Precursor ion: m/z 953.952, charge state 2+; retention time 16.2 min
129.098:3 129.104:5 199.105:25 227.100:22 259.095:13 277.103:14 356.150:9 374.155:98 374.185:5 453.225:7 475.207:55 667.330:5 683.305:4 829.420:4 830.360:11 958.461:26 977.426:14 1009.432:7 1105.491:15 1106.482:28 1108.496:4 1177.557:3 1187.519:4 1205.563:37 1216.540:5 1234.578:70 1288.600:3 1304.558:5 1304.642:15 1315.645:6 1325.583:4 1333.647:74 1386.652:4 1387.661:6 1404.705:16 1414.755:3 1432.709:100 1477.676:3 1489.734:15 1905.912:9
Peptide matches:
1. KPPSSGTSSEFEVVTPEE 0.90
Elemental formula: C82H127N19O33 | Monoisotopic mass: 1905.8844 Da | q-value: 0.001 | Protein: TNFAIP3-interacting protein 1 (TNIP1, Q15025) | Organism: Homo sapiens | Residues the ladder does not order: K1-S9, F11-E12
Assignments: [(259.10, "y_2-H2O"), (277.10, "y_2"), (356.15, "y_3-H2O"), (374.16, "y_3"), (475.21, "y_4"), (667.33, "b_13 2+"), (829.42, "b_9"), (958.46, "b_10"), (1216.54, "b_12-H2O"), (1234.58, "b_12"), (1315.65, "b_13-H2O"), (1333.65, "b_13"), (1404.71, "a_14"), (1432.71, "b_14")]

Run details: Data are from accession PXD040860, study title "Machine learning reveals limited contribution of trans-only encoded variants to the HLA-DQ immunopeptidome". The sample comes from Homo sapiens. Sample conditions: run type: fraction series; strain: IHW09093; material: HLA-homozygous B lymphoblastoid cells; medium: RPMI with 15% fetal bovine serum and sodium pyruvate; extract: HLA-DQ-bound peptides (SPVL3 antibody affinity eluate); fraction: RP-HPLC fraction 20. The peptides went into the measurement without being digested by a protease. Recorded on TripleTOF 5600.